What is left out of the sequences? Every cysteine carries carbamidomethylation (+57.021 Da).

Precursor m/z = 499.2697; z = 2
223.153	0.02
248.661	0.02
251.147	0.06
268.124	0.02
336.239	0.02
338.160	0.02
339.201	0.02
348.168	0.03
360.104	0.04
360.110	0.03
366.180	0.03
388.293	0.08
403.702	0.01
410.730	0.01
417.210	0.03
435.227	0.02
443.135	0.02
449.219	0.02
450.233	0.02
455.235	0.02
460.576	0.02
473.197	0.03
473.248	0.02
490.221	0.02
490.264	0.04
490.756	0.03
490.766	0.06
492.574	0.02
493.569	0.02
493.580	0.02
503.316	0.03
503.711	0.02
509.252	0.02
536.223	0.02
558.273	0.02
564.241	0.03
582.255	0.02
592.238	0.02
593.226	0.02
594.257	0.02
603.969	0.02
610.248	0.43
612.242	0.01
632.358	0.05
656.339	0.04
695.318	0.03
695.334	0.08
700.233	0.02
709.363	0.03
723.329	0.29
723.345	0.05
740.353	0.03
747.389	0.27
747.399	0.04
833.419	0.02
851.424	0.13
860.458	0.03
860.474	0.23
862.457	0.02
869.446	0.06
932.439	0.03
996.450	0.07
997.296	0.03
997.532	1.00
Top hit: HIDEDLKK, probability 99%
Mods: none | Matched intensity: 73% | Bonds covered: 7 of 7 | From protein: 4-hydroxyphenylpyruvate dioxygenase (hppD, A0A3M7THX7) | Protein's organism: Chryseobacterium nematophagum | Precursor neutral mass: 996.525 Da
Fragment assignments:
223.153	0.02 (a2)
248.661	0.02 (?)
251.147	0.06 (b2)
268.124	0.02 (?)
336.239	0.02 (?)
338.160	0.02 (?)
339.201	0.02 (?)
348.168	0.03 (b3-18)
360.104	0.04 (int DED)
360.110	0.03 (?)
366.180	0.03 (b3)
388.293	0.08 (y3)
403.702	0.01 (?)
410.730	0.01 (?)
417.210	0.03 (b7-18^2)
435.227	0.02 (?)
443.135	0.02 (?)
449.219	0.02 (?)
450.233	0.02 (?)
455.235	0.02 (?)
460.576	0.02 (?)
473.197	0.03 (?)
473.248	0.02 (?)
490.221	0.02 (?)
490.264	0.04 (prec-18^2)
490.756	0.03 (prec-17^2)
490.766	0.06 (?)
492.574	0.02 (?)
493.569	0.02 (?)
493.580	0.02 (?)
503.316	0.03 (y4)
503.711	0.02 (?)
509.252	0.02 (?)
536.223	0.02 (?)
558.273	0.02 (?)
564.241	0.03 (?)
582.255	0.02 (a5)
592.238	0.02 (b5-18)
593.226	0.02 (?)
594.257	0.02 (?)
603.969	0.02 (?)
610.248	0.43 (b5)
612.242	0.01 (?)
632.358	0.05 (y5)
656.339	0.04 (?)
695.318	0.03 (?)
695.334	0.08 (a6)
700.233	0.02 (?)
709.363	0.03 (?)
723.329	0.29 (b6)
723.345	0.05 (?)
740.353	0.03 (?)
747.389	0.27 (y6)
747.399	0.04 (?)
833.419	0.02 (b7-18)
851.424	0.13 (b7)
860.458	0.03 (?)
860.474	0.23 (y7)
862.457	0.02 (?)
869.446	0.06 (?)
932.439	0.03 (?)
996.450	0.07 (?)
997.296	0.03 (?)
997.532	1.00 (prec)

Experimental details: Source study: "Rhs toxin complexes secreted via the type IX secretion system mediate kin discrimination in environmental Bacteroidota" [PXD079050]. Origin (species): Chryseobacterium nematophagum. Sample details: material: culture supernatant (secreted proteins); time: overnight culture; extract: TCA precipitation. Digestion was done with trypsin. Source instrument: timsTOF HT.